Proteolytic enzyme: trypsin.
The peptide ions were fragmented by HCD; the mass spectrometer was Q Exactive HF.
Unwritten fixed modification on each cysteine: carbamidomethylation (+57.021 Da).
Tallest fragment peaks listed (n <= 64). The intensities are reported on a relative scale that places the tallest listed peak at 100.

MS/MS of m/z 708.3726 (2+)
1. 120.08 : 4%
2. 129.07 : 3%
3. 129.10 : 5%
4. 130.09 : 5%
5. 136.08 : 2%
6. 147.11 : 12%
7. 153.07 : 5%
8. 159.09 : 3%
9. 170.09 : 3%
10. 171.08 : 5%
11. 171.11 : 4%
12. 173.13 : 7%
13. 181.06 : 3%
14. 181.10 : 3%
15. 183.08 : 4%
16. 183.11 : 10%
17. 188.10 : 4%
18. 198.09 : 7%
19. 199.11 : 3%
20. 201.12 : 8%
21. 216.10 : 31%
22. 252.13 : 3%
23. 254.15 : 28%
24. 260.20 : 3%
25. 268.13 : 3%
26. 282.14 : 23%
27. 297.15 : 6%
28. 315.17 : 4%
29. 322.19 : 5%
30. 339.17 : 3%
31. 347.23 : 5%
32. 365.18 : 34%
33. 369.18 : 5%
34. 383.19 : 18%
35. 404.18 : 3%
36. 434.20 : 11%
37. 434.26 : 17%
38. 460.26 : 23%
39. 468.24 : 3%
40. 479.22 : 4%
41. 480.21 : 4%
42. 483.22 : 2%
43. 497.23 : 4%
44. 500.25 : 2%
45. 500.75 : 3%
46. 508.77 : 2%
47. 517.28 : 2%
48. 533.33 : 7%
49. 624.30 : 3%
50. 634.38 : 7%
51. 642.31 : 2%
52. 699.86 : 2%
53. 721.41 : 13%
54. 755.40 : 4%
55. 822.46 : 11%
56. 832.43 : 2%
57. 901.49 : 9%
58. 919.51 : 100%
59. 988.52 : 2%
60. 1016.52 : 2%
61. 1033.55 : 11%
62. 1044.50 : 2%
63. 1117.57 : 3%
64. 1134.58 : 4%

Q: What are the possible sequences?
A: (pyro)-QAVTNPTSTVSSIK, 99%

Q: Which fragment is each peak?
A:
129.10	y1-H2O
130.09	y1-NH3
147.11	y1
171.11	internal-AV
173.13	internal-VT-CO
181.10	internal-PT-H2O
183.08	b2
183.11	internal-VT-H2O
188.10	internal-TN-CO
198.09	internal-TN-H2O
199.11	internal-PT
201.12	internal-VT
216.10	internal-TN
254.15	a3
260.20	y2
282.14	b3
297.15	internal-VTN-H2O
315.17	internal-VTN
347.23	y3
365.18	b4-H2O
383.19	b4
434.26	y4
460.26	y9++
479.22	b5-H2O
480.21	b5-NH3
497.23	b5
508.77	y10-NH3++
517.28	y10++
533.33	y5
634.38	y6
699.86	precursor-NH3++
721.41	y7
822.46	y8
901.49	y9-H2O
919.51	y9
1016.52	y10-NH3
1033.55	y10
1117.57	y11-NH3

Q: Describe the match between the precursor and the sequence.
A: Taking 708.3725 as the calculated m/z, the error equals +0.2 ppm.